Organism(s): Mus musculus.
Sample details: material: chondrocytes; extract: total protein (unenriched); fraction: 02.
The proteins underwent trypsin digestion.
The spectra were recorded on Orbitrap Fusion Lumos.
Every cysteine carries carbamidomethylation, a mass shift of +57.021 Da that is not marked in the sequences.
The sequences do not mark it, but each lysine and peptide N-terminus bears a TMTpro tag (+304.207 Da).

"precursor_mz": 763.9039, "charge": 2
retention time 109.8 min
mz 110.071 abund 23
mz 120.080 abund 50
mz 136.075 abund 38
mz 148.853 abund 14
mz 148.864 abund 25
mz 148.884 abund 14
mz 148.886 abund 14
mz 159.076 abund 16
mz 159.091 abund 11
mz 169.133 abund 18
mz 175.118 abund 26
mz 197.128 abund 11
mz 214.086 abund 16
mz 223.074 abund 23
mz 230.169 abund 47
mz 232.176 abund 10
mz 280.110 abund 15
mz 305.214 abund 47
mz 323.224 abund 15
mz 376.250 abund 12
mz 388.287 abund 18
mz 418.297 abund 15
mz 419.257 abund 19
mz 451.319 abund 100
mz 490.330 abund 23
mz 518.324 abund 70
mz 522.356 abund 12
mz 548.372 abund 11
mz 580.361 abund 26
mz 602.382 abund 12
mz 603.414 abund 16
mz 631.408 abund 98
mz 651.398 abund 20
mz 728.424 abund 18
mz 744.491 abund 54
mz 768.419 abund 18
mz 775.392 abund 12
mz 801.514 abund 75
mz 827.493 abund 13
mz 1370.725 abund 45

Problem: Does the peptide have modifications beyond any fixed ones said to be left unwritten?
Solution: Yes; oxidation on M11.

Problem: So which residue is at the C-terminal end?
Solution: That is glycine (G).

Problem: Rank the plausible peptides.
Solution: GGVLLGPVCFM(+15.99)G - 0.99

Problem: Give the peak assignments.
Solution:
  631.408 b4
  801.514 b6
  518.324 b3
  744.491 b5
  120.080 immonium F
  305.214 tag ion
  223.074 y2
  490.330 a3
  419.257 b2
  159.076 y2-CH4SO
  603.414 a4

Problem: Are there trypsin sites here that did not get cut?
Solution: No missed sites.

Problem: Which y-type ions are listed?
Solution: y2.